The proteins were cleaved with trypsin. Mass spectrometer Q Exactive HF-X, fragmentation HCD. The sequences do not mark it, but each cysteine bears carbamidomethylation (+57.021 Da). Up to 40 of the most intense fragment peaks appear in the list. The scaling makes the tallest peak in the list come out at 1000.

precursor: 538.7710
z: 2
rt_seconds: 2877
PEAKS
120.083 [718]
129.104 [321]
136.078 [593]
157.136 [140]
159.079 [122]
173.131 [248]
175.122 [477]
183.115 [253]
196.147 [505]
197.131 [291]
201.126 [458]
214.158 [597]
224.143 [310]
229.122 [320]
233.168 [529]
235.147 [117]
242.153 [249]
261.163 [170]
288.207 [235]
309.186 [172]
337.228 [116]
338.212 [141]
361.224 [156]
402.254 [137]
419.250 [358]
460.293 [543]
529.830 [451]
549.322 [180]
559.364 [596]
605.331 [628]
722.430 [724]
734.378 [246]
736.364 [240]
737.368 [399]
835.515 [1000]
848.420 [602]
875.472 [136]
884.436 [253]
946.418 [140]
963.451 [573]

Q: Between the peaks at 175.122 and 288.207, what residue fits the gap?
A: The observed gap, 113.085, agrees with the residue mass of leucine or isoleucine (L/I), 113.084.

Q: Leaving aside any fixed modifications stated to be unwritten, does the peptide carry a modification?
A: The answer is no.

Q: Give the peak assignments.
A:
y1 175.122
a2 201.126
b2 229.122
y2 288.207
y3 419.250
y4 605.331
y5 734.378
y6 848.420
y7-NH3 946.418
y7 963.451

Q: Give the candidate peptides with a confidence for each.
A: LDNEWMIR
Confidence: high, 99%
Next best: none in contention
Probably mixed in: QILYVVVSR [z=2] - b2 242.153, y3 361.224, y4 460.293, y5 559.364, y6 722.430, y7 835.515